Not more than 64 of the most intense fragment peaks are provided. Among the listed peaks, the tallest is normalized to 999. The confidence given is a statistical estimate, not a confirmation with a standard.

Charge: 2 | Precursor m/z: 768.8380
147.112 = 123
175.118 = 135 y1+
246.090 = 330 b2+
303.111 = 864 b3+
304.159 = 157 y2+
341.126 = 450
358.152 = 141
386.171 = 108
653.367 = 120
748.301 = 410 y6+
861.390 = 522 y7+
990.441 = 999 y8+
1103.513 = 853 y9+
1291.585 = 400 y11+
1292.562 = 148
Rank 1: MNGMIELEEGEER
Confidence: 99%
Calculated mass: 1535.6596 Da
Species: Saccharomyces cerevisiae
Precursor neutral mass: 1535.661 Da
Residues whose order the peaks leave open: M1-N2, E8-E11

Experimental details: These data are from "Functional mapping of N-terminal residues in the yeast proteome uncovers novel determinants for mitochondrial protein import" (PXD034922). This sample is of Saccharomyces cerevisiae origin. Experimental condition: strain: BY4741; material: cells; genotype: ARD1-protein A tagged; treatment: bait Ard1p (NatA); extract: IgG affinity purification of translating ribosomes (sel-TRAP). Protein cleavage by trypsin. How were the spectra acquired? On Q Exactive, using HCD.